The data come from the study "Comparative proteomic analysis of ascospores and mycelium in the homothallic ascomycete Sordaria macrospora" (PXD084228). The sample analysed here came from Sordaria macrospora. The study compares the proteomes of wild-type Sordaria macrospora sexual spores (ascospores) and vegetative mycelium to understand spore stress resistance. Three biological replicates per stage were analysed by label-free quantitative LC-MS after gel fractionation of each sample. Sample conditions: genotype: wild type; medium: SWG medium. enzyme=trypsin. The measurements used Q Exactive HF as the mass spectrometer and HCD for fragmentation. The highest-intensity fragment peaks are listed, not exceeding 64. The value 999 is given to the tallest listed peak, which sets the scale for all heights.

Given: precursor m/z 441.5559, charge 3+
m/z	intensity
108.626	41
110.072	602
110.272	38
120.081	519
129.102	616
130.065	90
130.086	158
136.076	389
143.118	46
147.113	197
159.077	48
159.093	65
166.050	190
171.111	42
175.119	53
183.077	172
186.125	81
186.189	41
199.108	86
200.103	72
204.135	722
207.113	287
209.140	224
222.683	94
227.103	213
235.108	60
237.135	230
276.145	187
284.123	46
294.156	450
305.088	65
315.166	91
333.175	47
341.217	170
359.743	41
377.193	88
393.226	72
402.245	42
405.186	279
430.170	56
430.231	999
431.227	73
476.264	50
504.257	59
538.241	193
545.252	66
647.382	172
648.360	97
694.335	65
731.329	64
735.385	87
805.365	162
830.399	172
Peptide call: AQGVHVWDPEGK
Confidence in the match: 0.99
Calculated mass: 1321.6415 Da
Error: +3.3 ppm
Intensity explained: 53%
Backbone bonds with an ion: 8 of 11
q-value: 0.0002
Source protein: Ornithine aminotransferase (SMACR_02234, A0A8S8ZBE3)
Explained peaks: {"y4": 430.231, "y2": 204.135, "y1-H2O": 129.102, "imm(H)": 110.072, "internal-GVH": 294.156, "y1": 147.113, "internal-HVWD": 538.241, "b2-NH3": 183.077, "y7": 830.399, "y1-NH3": 130.086, "y3-H2O": 315.166, "y2-H2O": 186.125, "internal-GVHV": 393.226, "b2": 200.103, "y5": 545.252, "imm(W)": 159.093, "y6": 731.329, "y3": 333.175, "internal-PEG": 284.123}